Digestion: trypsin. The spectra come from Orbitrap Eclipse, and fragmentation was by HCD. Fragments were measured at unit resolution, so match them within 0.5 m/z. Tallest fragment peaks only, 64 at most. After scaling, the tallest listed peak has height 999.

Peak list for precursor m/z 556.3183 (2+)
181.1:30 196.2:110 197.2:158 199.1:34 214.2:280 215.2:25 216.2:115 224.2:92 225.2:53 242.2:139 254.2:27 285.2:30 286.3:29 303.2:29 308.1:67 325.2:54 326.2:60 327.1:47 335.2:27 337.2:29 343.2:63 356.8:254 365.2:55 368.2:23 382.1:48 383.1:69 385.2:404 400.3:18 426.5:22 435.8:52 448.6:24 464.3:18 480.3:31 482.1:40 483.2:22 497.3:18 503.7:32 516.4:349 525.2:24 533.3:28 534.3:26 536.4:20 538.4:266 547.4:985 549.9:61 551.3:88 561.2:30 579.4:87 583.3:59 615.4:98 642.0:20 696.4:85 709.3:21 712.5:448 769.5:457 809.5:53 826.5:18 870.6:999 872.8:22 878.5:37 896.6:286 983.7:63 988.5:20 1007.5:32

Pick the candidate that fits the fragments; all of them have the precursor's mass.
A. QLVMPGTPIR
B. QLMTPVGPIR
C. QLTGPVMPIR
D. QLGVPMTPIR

Select C (QLTGPVMPIR). Matches among the b and y ions: 5 for A, 5 for B, 14 for C and 5 for D.

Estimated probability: 0.99
Assigned peaks:
385.2	y3
516.4	y4
615.4	y5
712.5	y6
356.8	y6 2+
769.5	y7
870.6	y8
983.7	y9
242.2	b2
343.2	b3
400.3	b4
497.3	b5
224.2	b2-H2O
326.2	b3-NH3
480.3	b5-NH3
579.4	b6-NH3
214.2	a2
547.4	parent-H2O 2+